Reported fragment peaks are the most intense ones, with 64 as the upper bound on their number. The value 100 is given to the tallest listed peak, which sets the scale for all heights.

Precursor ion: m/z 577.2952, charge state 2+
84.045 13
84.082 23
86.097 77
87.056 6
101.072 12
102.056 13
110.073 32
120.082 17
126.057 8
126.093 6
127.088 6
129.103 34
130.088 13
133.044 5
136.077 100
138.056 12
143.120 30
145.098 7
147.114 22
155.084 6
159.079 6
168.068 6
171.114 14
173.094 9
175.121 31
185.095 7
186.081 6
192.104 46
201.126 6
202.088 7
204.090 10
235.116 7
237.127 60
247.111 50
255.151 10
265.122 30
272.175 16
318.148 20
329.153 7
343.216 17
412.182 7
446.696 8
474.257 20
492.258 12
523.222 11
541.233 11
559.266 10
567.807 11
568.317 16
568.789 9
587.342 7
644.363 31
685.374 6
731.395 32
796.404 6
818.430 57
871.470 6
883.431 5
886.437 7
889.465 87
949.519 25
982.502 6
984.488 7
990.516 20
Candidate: YTASSGLMAPR
Confidence in the match: near certain, 99%
PTMs: none; Molecular formula: C49H80N14O16S; Matched intensity: 60%; Bond coverage: 10 of 10; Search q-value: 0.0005; Protein: V-type proton ATPase subunit S1 (ATP6AP1, Q15904); Measured neutral mass: 1152.576 Da; Residues whose order the peaks leave open: none
Assigned peaks: immonium L/I at 86.10, immonium Y at 136.08, internal GL-CO at 143.12, internal TA-CO at 145.10, internal TA-H2O at 155.08, internal AS at 159.08, internal GL at 171.11, internal TA at 173.09, y1 at 175.12, a2 at 237.13, b2-H2O at 247.11, y2-NH3 at 255.15, b2 at 265.12, y2 at 272.18, b3-H2O at 318.15, y3 at 343.22, y4 at 474.26, y5 at 587.34, y6 at 644.36, y7 at 731.40, y8 at 818.43, y9 at 889.47, y10 at 990.52

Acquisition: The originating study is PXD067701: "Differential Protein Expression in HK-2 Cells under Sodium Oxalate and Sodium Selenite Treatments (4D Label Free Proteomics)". Taxonomy: Homo sapiens. The sample: strain: HK-2; material: cells. Enzymatic digestion was performed using trypsin. Fragmentation was carried out by HCD, with Q Exactive as the instrument.